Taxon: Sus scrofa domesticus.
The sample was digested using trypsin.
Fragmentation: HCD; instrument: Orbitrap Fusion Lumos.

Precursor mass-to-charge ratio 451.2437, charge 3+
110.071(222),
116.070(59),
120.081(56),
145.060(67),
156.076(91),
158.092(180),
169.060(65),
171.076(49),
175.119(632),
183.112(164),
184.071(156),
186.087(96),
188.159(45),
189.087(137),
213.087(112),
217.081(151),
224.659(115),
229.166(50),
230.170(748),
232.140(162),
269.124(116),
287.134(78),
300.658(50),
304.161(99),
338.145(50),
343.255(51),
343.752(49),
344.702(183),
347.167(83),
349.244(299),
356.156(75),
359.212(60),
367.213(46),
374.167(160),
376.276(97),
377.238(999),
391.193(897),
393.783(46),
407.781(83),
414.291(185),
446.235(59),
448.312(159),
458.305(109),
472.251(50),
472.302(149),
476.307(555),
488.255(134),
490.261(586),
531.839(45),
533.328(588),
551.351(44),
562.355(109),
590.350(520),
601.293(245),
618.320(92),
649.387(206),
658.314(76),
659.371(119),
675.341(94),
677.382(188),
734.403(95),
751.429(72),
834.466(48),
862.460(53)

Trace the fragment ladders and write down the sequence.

Precursor m/z 451.2437, charge 3+, neutral mass 1350.709 Da.

Series: y; read from: C-terminus; start: water plus a proton (19.018):
y1 175.119: +156.101 = R
y2 304.161: +129.042 = E
y3 391.193: +87.032 = S
y4 490.261: +99.068 = V
y5 618.320: +128.059 = Q
y6 675.341: +57.021 = G
Delta mass, final y ion to intact peptide (MH+): 676.38 = unidentified residues

b ladder, read from the N-terminal end, beginning with a proton (1.007):
b1 377.238: +376.231 = F with the terminal +229.16
b2 476.307: +99.069 = V
b3 533.328: +57.021 = G
b4 590.350: +57.022 = G
b5 677.382: +87.032 = S
b6 734.403: +57.021 = G
b7 862.460: +128.057 = Q

The match is the peptide (tmt)-FVGGSGQVSER. Its calculated mass is 1350.709 Da.

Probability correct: 0.99
Ions assigned:
y1: 175.12
y2: 304.16
y3: 391.19
y4: 490.26
y5: 618.32
y6: 675.34
b1: 377.24
b2: 476.31
b3: 533.33
b4: 590.35
b5: 677.38
b6: 734.40
b7: 862.46
y1-NH3: 158.09
y2-NH3: 287.13
y3-NH3: 374.17
y4-H2O: 472.25
y5-NH3: 601.29
y5-H2O^2: 300.66
y6-NH3: 658.31
b5-H2O: 659.37
a1: 349.24
a2: 448.31
a4: 562.36
a5: 649.39
a7: 834.47
internal GS: 145.06
internal GQ: 186.09
internal SE-CO: 189.09
internal SE: 217.08
imm(F): 120.08
whole tag: 230.17